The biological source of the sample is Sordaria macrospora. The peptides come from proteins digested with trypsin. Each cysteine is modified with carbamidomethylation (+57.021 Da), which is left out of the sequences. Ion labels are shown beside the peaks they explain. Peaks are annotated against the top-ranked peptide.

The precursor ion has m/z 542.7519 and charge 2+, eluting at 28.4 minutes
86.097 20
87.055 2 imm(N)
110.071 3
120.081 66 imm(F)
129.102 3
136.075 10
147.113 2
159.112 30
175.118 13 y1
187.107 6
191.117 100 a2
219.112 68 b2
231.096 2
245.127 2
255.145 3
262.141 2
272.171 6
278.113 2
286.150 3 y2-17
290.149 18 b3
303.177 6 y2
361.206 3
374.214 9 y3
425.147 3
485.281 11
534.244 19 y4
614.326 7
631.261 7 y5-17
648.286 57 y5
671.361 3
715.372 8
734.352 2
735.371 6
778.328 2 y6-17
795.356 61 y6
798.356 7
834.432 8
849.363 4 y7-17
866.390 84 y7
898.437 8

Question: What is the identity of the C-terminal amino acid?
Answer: The residue is arginine (R).

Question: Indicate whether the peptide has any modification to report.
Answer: Negative.

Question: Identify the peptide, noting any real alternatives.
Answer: AFAFNCAQR
Confidence: 99%

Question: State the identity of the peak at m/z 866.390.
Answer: m/z 866.390 is due to y7, that is, the last 7 residues (AFNCAQR), charge 1+.